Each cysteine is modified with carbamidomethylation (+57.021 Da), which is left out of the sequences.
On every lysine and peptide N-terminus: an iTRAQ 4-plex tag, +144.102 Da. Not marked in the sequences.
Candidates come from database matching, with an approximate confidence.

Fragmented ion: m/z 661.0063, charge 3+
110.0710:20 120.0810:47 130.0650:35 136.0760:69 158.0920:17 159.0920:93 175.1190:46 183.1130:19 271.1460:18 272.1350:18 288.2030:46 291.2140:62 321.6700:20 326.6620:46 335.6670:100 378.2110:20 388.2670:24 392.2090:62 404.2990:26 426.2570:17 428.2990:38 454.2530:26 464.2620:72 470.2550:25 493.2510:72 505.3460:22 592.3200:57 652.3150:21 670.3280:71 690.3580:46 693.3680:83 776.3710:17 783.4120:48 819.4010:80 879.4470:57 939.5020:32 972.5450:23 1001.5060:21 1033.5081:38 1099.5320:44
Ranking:
  TAHSELVGYWTVGFGGR (99%)
PTMs: only the fixed ones
Chemical formula: C88[13C]3H133N24[15N]O25
Calculated mass: 1979.9975 Da
Mass error: -0.2 ppm
Explained intensity: 64%
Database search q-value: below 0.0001
Source protein: Nipsnap homolog 3A (Nipsnap3a, B1AWZ3)
Position in protein: 64-80
Organism: Mus musculus
Fragment ions:
110.07: imm. H
120.08: imm. F
136.08: imm. Y
158.09: y1-NH3
159.09: imm. W
175.12: y1
271.15: b4++
272.14: y3-NH3
326.66: b5-H2O++
335.67: b5++
392.21: b6++
426.26: a3
454.25: b3
470.26: b8++
493.25: y5
592.32: y6
652.32: b5-H2O
670.33: b5
693.37: y7
783.41: b6
879.45: y8
939.50: b8
1099.53: y10

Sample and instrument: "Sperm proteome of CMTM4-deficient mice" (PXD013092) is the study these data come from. Sample: Mus musculus. Sample details: material: sperm; itraq mix: Cmtm4 knockout and wild type. Protease used: trypsin. MS/MS acquired on Q Exactive.